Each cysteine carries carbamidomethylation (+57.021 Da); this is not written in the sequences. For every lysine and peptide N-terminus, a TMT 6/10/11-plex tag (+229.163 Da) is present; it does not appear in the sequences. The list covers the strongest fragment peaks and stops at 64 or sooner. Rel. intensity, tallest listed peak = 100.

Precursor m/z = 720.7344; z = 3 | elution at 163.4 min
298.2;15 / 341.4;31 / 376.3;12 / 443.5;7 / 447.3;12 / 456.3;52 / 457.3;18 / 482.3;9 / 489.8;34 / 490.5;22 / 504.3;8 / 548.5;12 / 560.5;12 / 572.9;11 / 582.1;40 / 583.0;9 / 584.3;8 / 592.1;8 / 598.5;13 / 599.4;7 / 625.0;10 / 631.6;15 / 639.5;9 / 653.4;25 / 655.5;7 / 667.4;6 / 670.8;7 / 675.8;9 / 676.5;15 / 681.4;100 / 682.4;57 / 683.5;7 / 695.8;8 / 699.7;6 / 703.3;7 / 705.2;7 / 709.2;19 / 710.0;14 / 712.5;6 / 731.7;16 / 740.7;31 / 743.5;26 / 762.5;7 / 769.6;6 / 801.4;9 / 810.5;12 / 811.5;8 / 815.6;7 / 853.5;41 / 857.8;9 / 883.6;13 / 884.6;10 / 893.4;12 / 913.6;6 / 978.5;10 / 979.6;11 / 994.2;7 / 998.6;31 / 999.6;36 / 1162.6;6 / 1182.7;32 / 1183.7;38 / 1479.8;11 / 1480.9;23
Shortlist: {"LAALGLDDPSPAEPGAPALR": 0.90}
Theoretical neutral mass: 2159.1789 Da | Precursor error: +1.1 ppm | Bonds covered: 9 of 19 | From protein: RNA-binding E3 ubiquitin-protein ligase MEX3C (MEX3C, Q5U5Q3) | Organism: Homo sapiens | Neutral mass: 2159.181 Da | Order taken from the database: L1-L4, L6-D7, P11-A12, P14-A16, P17-R20
Fragment matches: 681.4 is y7, 682.4 is y7 M+1, 456.3 is y4, 582.1 is y12++, 489.8 is y10++, 1182.7 is b10, 740.7 is b13++, 341.4 is y7++, 998.6 is b8, 731.7 is b13-H2O++, 631.6 is b11-H2O++, 598.5 is b4, 883.6 is b7, 810.5 is y8, 548.5 is b9++, 572.9 is y12-H2O++, 1479.8 is b13, 978.5 is y10, 675.8 is b12++, 639.5 is y13++, 811.5 is y8 M+1, 592.1 is b10++, 655.5 is b5, 599.4 is b4 M+1, 1162.6 is y12

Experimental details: The biological material was derived from Homo sapiens. Sample conditions: run type: fraction series; strain: Jurkat; material: cells; health: T-cell acute lymphoblastic leukemia cell line; time: 4 hours; tmt channels: vehicle (DMSO) x3, ALV1 1 µM, ALV2 1 µM; fraction: 24. The protease used was trypsin. MS/MS on Orbitrap Fusion Lumos, fragmentation by CID. Fragment m/z values are accurate only to about 0.5.